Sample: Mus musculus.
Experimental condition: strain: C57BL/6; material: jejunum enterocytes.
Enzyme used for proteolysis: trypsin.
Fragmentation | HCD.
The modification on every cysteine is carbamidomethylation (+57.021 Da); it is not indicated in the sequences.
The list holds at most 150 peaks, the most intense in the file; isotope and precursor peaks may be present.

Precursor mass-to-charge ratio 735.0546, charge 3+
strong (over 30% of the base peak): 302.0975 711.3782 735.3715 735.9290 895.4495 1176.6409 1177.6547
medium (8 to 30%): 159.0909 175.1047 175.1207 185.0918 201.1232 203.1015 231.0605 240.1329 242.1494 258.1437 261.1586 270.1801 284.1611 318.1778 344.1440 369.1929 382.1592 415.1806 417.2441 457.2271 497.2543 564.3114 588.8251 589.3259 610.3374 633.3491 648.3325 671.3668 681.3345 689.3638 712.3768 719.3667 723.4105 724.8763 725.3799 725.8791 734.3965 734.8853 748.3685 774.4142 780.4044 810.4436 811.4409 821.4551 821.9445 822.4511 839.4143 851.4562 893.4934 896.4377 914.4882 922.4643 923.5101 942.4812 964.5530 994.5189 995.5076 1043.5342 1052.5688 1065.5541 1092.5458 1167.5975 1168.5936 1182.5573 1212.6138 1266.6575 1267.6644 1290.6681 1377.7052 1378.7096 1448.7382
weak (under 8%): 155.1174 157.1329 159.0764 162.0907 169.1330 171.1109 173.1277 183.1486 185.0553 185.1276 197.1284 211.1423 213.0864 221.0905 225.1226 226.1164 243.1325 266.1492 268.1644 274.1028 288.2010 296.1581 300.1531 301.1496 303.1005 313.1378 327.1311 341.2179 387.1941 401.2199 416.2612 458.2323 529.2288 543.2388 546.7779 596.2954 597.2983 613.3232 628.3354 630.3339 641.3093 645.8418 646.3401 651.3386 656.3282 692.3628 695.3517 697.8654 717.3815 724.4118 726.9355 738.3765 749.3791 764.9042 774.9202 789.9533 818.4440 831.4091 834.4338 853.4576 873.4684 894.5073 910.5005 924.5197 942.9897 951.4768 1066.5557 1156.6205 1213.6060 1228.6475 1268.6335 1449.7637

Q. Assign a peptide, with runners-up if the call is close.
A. DDALAGLVASNPDLQLLQGHR
Posterior probability: 99%

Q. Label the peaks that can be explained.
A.
175.12 y1
369.19 y3
497.25 y4
610.34 y5
723.41 y6
964.55 y8
1176.64 y10
588.83 y10(2+)
1290.67 y11
645.84 y11(2+)
1377.71 y12
689.36 y12(2+)
1448.74 y13
724.88 y13(2+)
774.41 y14(2+)
231.06 b2
302.10 b3
415.18 b4
543.24 b6
656.33 b7
821.94 y15-H2O(2+)
895.45 b10-H2O
274.10 a3
240.13 internal VAS-H2O
242.15 internal LAG
258.14 internal VAS
270.18 internal GLV
300.15 internal DAL
341.22 internal AGLV
303.10 b3 isotope
589.33 y10(2+) isotope
646.34 y11(2+) isotope
724.41 y6 isotope
725.38 y13(2+) isotope
725.88 y13(2+) 2nd isotope
774.92 y14(2+) isotope
822.45 y15-H2O(2+) isotope
1378.71 y12 isotope

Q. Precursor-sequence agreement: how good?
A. Calculated m/z 735.0537 implies an error of +1.2 ppm.